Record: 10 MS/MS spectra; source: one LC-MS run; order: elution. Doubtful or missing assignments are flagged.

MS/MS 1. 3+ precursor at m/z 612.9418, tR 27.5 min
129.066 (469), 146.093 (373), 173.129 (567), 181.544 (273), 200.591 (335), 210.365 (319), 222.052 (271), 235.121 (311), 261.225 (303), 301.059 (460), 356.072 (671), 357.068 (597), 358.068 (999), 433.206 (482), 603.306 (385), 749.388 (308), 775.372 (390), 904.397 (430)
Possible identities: {"QQPHEGQGAEGDAVN[Deamidated]GNK": "45%", "QQPHEGQGAEGDAVNGN[Deamidated]K": "15%"}
Same sequence; the site is what is uncertain.
Fragment assignments (best match): 433.206 y4, 603.306 y6, 775.372 y8, 904.397 y9

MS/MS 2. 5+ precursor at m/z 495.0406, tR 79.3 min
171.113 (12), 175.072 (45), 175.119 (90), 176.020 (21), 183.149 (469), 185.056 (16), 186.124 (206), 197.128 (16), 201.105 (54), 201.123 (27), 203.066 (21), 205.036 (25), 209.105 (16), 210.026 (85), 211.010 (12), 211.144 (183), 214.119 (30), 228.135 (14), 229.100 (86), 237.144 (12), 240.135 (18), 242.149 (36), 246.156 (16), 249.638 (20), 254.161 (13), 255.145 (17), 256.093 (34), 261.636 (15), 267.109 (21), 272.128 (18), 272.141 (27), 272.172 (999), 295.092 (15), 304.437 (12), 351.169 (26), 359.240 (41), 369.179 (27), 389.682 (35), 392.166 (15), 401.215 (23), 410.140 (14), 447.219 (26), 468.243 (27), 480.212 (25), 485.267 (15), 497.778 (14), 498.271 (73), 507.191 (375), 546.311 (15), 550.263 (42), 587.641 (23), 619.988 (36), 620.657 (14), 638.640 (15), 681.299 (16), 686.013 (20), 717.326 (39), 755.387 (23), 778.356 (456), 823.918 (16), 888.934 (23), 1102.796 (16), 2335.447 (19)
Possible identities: {"NVDSAAHEHGSGWQHLRNDLAR at M+1": "90%"}
Mods: none | Calculated mass: 2469.1646 Da | Source protein: Uncharacterized protein (LtaPh_3633600, A0A640L0U1)
Fragment assignments: 175.119 y1, 186.124 a2, 214.119 b2, 246.156 y2, 359.240 y3, 497.778 y8++, 755.387 y13++, 823.918 y14++

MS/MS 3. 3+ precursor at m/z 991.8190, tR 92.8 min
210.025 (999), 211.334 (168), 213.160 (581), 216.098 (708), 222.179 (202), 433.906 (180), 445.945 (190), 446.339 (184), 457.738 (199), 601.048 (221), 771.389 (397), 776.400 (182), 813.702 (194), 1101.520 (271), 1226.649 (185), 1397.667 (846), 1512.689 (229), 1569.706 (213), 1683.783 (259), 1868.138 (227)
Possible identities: {"LVSQYGQASVNAALGDPQASAGDMAHERK at M+2": "90%"}
Mods: none | Calculated mass: 2970.4254 Da | Source protein: Uncharacterized protein (LtaPh_2916800, A0A640KLS8)
Fragment assignments: 213.160 b2, 216.098 int(SQ), 771.389 y6, 776.400 b7, 1101.520 y10, 1397.667 y13, 1512.689 y14, 1569.706 y15

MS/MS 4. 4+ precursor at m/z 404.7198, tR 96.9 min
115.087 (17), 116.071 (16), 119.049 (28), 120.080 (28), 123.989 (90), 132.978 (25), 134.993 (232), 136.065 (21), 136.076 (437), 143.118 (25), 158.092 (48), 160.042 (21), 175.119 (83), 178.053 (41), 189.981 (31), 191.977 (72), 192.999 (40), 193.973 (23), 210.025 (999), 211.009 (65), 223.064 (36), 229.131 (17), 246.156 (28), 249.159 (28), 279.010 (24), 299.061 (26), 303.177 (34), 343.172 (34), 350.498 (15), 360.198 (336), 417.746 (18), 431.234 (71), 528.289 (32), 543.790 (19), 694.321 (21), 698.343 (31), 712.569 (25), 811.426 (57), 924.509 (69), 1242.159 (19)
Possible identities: {"LYFHHLLYPAGGAR at M+1": "99%"}
Mods: none | Calculated mass: 1613.8467 Da | Source protein: Uncharacterized protein (LtaPh_3510900, A0A640KU04)
Fragment assignments: 120.080 imm(F), 136.076 imm(Y), 158.092 y1-NH3, 175.119 y1, 229.131 y2-NH3, 246.156 y2, 249.159 a2, 303.177 y3, 343.172 y4-NH3, 360.198 y4, 431.234 y5, 528.289 y6, 698.343 b5, 811.426 b6, 924.509 b7

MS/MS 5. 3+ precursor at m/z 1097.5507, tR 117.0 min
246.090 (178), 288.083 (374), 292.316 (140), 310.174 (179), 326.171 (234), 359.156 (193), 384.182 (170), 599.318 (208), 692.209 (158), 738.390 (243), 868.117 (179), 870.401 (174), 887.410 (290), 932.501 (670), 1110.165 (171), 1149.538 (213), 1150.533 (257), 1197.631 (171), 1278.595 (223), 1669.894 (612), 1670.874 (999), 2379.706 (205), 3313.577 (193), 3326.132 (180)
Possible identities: {"N[Deamidated]GDVGTDKVYVGAMNVPVEFHKPHVAAFYK": "85%"}
Mods: deamidation on N1 | Calculated mass: 3289.6230 Da
Fragment assignments: 246.090 int(MN), 288.083 b3, 310.174 y2, 326.171 int(PVE), 599.318 y5, 738.390 int(PVEFHK), 870.401 b9-NH3, 887.410 b9, 932.501 y8, 1149.538 b11, 1150.533 b11 isotope, 1197.631 y10, 1669.894 y14

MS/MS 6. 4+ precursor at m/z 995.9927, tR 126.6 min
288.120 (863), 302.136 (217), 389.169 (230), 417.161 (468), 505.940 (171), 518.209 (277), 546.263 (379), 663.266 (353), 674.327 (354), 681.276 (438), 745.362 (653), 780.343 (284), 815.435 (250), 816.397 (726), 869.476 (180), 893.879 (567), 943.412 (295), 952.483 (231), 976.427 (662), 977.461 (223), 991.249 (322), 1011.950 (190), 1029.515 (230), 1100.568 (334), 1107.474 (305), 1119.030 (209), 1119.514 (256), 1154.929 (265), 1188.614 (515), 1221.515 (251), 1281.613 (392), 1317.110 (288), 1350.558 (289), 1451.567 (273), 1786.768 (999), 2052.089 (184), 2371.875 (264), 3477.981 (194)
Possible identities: {"TDAETYVLPQRELLLTLHVPTHTENMC[Carbamidomethyl]AAQNQER at M+2": "99%"}
Mods: carbamidomethylation on C27 | Calculated mass: 3977.9364 Da | Source protein: Uncharacterized protein (LtaPh_3510900, A0A640KU04)
Fragment assignments: 288.120 b3, 302.136 int(AET), 389.169 a4, 417.161 b4, 518.209 b5, 546.263 y4, 663.266 b6-H2O, 674.327 y5, 681.276 b6, 745.362 y6, 780.343 b7, 815.435 b14++, 816.397 y7, 893.879 y15++, 943.412 y16++, 976.427 y8, 991.249 precursor-NH3++++, 1011.950 y17++, 1029.515 y26+++, 1107.474 y9, 1119.030 y19++, 1221.515 y10, 1350.558 y11, 1786.768 y15

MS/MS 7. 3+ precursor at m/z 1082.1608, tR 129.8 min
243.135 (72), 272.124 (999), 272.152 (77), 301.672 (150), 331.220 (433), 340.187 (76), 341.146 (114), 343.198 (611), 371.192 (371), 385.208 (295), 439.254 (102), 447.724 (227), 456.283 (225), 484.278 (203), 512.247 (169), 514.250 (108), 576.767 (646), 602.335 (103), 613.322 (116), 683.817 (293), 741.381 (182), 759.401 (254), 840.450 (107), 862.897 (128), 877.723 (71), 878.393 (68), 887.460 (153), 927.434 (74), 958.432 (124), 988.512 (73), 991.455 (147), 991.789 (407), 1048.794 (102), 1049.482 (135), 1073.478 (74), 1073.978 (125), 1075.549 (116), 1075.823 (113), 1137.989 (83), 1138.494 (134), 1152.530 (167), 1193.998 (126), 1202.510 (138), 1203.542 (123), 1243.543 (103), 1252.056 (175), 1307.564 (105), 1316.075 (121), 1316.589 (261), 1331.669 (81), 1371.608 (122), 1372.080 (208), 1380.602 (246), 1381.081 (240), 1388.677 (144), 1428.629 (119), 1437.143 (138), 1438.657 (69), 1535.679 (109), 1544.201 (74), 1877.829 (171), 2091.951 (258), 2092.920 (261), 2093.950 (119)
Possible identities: {"VGDVLEQVEEYEESRDVDEEYEAAERR at M+1": "99%"}
Mods: none | Calculated mass: 3242.4487 Da | Source protein: Translation initiation factor IF-2, chloroplastic (LtaPh_2211900, A0A640KHR1)
Fragment assignments: 243.135 int(LE), 272.124 b3, 301.672 y5++, 331.220 y2, 343.198 a4, 371.192 b4, 385.208 int(GDVL), 447.724 y7++, 456.283 a5, 484.278 b5, 512.247 y8++, 576.767 y9++, 602.335 y5, 613.322 b6, 683.817 y11++, 741.381 b7, 840.450 b8, 862.897 y14++, 927.434 y15++, 991.455 y24+++, 991.789 y24+++ isotope, 1073.478 y17++, 1073.978 y17++ isotope, 1075.823 precursor-H2O+++, 1137.989 y18++, 1138.494 y18++ isotope, 1152.530 y9, 1193.998 y19-NH3++, 1202.510 y19++, 1243.543 y20-NH3++, 1252.056 y20++, 1307.564 y21-NH3++, 1316.075 y21++, 1371.608 y22-H2O++, 1372.080 y22-NH3++, 1380.602 y22++, 1428.629 y23-NH3++, 1437.143 y23++, 1535.679 y25-NH3++, 1544.201 y25++, 1877.829 b16, 2091.951 b18

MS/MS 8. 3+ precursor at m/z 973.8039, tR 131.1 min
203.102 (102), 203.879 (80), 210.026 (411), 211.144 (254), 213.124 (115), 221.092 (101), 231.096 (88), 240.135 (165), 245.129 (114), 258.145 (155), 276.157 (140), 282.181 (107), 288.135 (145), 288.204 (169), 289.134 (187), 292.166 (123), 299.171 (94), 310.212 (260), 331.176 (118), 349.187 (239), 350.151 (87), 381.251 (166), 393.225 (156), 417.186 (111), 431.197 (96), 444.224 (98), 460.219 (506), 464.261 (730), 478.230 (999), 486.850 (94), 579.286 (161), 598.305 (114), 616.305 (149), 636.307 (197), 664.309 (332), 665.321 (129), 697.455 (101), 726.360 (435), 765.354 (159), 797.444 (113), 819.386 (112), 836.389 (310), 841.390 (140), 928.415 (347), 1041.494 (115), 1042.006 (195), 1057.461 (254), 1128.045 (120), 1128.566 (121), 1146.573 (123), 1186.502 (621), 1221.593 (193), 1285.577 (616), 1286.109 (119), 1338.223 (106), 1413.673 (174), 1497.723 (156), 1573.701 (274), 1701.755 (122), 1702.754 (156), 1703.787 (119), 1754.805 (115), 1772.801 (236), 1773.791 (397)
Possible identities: {"GYKEWTAPIVAQC[Carbamidomethyl]KVEESDFDAAFR at M+2": "98%"}
Mods: carbamidomethylation on C13 | Calculated mass: 2916.3752 Da | Source protein: Uncharacterized protein (LtaPh_3538400, A0A640KV72)
Fragment assignments: 211.144 int(PI), 221.092 b2, 240.135 int(KE-H2O), 258.145 int(KE), 282.181 int(API), 288.135 int(WT), 289.134 int(C[Carbamidomethyl]K), 292.166 int(YK), 299.171 int(VAQ), 310.212 int(PIV), 331.176 b3-H2O, 349.187 b3, 381.251 int(APIV), 393.225 y3, 444.224 int(KEW), 460.219 b4-H2O, 464.261 y4, 478.230 b4, 579.286 y5, 664.309 b5, 726.360 y6, 765.354 b6, 836.389 b7, 841.390 y7, 928.415 y8, 1041.494 y18++, 1057.461 y9, 1128.566 b10-NH3, 1186.502 y10, 1285.577 y11, 1413.673 y12, 1573.701 y13, 1701.755 y14, 1702.754 y14 isotope, 1754.805 y15-H2O, 1772.801 y15, 1773.791 y15 isotope

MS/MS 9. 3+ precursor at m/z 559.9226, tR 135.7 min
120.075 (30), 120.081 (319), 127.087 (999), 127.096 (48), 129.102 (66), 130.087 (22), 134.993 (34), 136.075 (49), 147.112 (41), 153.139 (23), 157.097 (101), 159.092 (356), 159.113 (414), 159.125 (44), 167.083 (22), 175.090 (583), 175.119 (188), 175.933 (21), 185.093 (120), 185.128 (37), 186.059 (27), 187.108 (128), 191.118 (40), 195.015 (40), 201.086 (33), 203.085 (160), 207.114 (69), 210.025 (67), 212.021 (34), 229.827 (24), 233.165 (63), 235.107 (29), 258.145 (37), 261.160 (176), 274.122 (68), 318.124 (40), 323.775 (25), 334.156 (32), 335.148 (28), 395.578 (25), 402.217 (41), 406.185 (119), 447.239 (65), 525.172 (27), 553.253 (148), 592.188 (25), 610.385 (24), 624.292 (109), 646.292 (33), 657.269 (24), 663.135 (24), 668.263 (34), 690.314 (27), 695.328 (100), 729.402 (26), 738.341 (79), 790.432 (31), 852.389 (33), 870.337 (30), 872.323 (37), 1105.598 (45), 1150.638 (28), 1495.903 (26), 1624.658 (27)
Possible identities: {"AMPSFANEIAAFAC[Carbamidomethyl]R with a sodium ion in place of a proton (+21.982 Da); the site is not settled": "90%"}
Source protein: Ribosomal protein S9 (LtaPh_2314400, A0A640KID9)
Fragment assignments: 120.081 imm(F), 175.090 a2, 175.119 y1, 203.085 b2, 318.124 y2-NH3, 335.148 y2, 406.185 y3, 553.253 y4, 624.292 y5, 646.292 y11++, 668.263 int(PSFANE[Cation:Na]), 695.328 y6, 738.341 y13++, 870.337 b8

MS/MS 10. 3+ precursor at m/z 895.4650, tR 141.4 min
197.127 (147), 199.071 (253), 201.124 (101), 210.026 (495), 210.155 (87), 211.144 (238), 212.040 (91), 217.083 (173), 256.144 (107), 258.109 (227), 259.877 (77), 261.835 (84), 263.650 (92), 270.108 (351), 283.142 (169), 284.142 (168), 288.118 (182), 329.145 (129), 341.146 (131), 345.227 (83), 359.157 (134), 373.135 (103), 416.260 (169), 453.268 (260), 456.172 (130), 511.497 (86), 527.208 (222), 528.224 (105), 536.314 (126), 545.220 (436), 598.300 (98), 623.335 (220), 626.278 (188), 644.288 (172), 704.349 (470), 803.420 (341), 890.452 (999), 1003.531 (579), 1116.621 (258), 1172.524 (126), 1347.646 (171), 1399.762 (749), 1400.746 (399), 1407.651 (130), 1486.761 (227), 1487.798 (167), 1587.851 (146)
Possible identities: {"DTAADAVPLLETSPWLLSVC[Carbamidomethyl]QAGIR at M+1": "99%"}
Mods: carbamidomethylation on C20 | Calculated mass: 2682.3687 Da | Source protein: Uncharacterized protein (LtaPh_0200400, A0A640K8F8)
Fragment assignments: 197.127 int(VP), 199.071 b2-H2O, 201.124 int(LS), 211.144 int(PL), 217.083 b2, 256.144 int(PW-CO), 258.109 int(AAD), 270.108 b3-H2O, 284.142 int(PW), 288.118 b3, 329.145 int(AADA), 341.146 b4-H2O, 345.227 y3, 359.157 b4, 416.260 y4, 453.268 int(PLLE), 456.172 b5-H2O, 527.208 b6-H2O, 545.220 b6, 626.278 b7-H2O, 644.288 b7, 704.349 y6, 803.420 y7, 890.452 y8, 1003.531 y9, 1116.621 y10, 1399.762 y12, 1486.761 y13, 1587.851 y14

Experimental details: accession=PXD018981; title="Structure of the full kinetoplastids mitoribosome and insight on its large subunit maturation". Organisms in this study: Leishmania tarentolae and Trypanosoma cruzi cruzi. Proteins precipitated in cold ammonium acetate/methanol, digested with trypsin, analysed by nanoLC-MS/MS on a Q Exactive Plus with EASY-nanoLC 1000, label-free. Protein cleavage by trypsin. Fragmented by HCD.